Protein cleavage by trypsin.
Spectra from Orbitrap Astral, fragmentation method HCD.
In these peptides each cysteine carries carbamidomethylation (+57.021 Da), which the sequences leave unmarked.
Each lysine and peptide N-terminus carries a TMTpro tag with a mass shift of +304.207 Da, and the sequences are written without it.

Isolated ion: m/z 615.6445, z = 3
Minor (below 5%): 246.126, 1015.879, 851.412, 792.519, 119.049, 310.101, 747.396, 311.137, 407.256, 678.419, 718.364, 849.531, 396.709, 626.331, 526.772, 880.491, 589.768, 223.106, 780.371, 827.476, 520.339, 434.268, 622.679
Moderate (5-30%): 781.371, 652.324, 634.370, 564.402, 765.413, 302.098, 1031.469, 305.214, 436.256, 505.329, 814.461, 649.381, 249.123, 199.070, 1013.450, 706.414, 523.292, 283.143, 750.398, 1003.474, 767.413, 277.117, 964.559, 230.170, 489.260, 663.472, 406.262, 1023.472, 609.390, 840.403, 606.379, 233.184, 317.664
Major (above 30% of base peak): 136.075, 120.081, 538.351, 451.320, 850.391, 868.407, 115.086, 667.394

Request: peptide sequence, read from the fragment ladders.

From precursor m/z 615.6445 and charge 3+, the neutral mass comes to 1843.912 Da.

Series: y; read from: C-terminus; start: water plus a proton (19.018):
y1 451.320: +432.302 = K(+304.21)
y2 538.351: +87.031 = S
y3 667.394: +129.043 = E
y4 814.461: +147.067 = F
Delta (MH+ - last y): 1030.46 = a stretch of undetermined residues

From the N-terminus, the b series, with one proton (1.007) as its origin:
b1 436.256: +435.249 = M with the terminal +304.21
b2 523.292: +87.036 = S
b3 652.324: +129.032 = E
b4 781.371: +129.047 = E
b5 868.407: +87.036 = S
b6 1031.469: +163.062 = Y

Match: MSEESYFESK, calculated mass 1843.916 Da.

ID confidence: 0.99
Peak assignments: 136.075 (imm Y), 120.081 (imm F), 538.351 (y2), 451.320 (y1), 850.391 (b5-18), 868.407 (b5), 667.394 (y3), 781.371 (b4), 652.324 (b3), 1031.469 (b6), 305.214 (intact tag), 436.256 (b1), 814.461 (y4), 649.381 (y3-18), 249.123 (int FE-28), 1013.450 (b6-18), 523.292 (b2), 283.143 (int YF-28), 1003.474 (a6), 277.117 (int FE), 489.260 (y5(2+)), 840.403 (a5), 311.137 (int YF), 520.339 (y2-18)